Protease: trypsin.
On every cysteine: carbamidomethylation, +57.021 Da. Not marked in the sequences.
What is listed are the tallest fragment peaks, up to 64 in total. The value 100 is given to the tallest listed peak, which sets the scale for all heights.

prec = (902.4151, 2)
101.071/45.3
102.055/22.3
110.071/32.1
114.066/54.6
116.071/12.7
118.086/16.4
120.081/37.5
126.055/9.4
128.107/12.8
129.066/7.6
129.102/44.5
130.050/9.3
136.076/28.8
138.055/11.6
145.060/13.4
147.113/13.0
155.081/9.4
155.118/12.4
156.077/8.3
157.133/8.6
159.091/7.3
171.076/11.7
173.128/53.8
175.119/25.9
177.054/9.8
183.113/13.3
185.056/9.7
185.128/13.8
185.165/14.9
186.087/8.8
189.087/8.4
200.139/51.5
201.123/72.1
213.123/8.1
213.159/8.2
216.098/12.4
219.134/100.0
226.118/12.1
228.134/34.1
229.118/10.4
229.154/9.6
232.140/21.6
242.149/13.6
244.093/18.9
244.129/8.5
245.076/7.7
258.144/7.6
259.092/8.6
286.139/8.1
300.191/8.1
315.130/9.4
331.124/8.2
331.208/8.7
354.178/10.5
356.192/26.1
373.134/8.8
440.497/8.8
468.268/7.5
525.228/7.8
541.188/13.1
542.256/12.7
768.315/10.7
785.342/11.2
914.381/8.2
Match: NLQGENEEEDSGAIVTV
Match confidence: 90%
Mods: none; Chemical formula: C73H118N20O33; Error: -0.8 ppm; Explained intensity: 41%; Bonds covered: 7 of 16; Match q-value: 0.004; Precursor neutral mass: 1802.816 Da; Specificity: one end was not made by the enzyme; Residues the ladder does not order: N1-L2, G4-E5, N6-E7, E9-V15
Peak identities: y1 118.086, y2 219.134, b2 228.134, b3 356.192, b5 542.256, b7 785.342, b8 914.381, y2-H2O 201.123, y3-H2O 300.191, b5-NH3 525.228, b7-NH3 768.315, a2 200.139, int SGA 216.098, int GAI 242.149, int QGE 315.130, int DSGA 331.124, int ENE 373.134, imm(Q) 101.071, imm(E) 102.055